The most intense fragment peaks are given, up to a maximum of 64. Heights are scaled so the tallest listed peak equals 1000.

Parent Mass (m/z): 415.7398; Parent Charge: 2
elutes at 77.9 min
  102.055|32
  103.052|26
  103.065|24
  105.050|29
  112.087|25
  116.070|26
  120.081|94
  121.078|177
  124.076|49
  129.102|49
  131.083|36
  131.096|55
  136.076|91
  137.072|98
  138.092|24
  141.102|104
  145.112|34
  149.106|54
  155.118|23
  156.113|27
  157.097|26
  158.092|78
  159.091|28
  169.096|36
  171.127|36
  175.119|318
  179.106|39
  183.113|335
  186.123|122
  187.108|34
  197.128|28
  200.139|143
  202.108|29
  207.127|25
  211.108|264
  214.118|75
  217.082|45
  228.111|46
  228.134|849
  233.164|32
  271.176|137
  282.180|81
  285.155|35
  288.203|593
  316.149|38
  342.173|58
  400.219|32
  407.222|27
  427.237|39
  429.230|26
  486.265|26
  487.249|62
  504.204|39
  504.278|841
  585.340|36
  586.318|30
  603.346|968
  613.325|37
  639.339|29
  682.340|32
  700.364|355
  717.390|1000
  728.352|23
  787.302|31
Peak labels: 175.119: y1, 288.203: y2, 504.278: y4, 603.346: y5, 717.390: y6, 228.134: b2, 158.092: y1-NH3, 271.176: y2-NH3, 400.219: y3-NH3, 486.265: y4-H2O, 487.249: y4-NH3, 585.340: y5-H2O, 586.318: y5-NH3, 700.364: y6-NH3, 211.108: b2-NH3, 639.339: b6-NH3, 200.139: a2, 407.222: prec-NH3++, 169.096: int VS-H2O, 186.123: int NV-CO, 187.108: int VS, 214.118: int NV, 217.082: int SE, 316.149: int VSE, 102.055: immonium E, 112.087: immonium R-NH3
Match: INVSELR
Confidence: 99%
PTMs: none | Intensity explained: 75%

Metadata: The specimen is from Physcomitrium patens. Digestion: trypsin. Setup: Q Exactive, HCD.